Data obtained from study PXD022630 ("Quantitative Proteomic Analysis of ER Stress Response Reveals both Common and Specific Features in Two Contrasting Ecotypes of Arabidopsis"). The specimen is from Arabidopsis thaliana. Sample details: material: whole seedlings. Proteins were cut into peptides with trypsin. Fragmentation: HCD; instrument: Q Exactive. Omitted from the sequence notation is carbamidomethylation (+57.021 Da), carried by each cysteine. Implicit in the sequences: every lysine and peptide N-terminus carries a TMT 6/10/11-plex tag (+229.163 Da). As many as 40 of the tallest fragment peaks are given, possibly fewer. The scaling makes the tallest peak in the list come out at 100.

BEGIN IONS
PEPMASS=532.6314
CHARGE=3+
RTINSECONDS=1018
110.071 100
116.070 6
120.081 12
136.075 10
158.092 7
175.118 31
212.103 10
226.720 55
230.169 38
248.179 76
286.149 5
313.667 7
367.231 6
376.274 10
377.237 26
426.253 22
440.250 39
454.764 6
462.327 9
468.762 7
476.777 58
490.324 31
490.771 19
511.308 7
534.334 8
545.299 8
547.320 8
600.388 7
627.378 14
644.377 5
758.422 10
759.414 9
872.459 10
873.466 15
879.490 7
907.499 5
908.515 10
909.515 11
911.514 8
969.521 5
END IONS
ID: FIHPNNVELQR 0.99
PTMs: only the fixed ones | Elemental formula: C69[13C]4H115N20[15N]O19 | Precursor mass error: -3.7 ppm | Cleavages seen: 8 of 10 | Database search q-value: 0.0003 | Measured neutral mass: 1594.872 Da | Stretches of unproven order: E8-Q10
Annotation: immonium H 110.07, immonium F 120.08, y1-NH3 158.09, y1 175.12, PN internal 212.10, cleaved tag 230.17, y2-NH3 286.15, b1 377.24, a2 462.33, b6(2+) 476.78, b2 490.32, y4 545.30, b3 627.38, y5 644.38, y6 758.42, y6 13C 759.41, y7 872.46, y8 969.52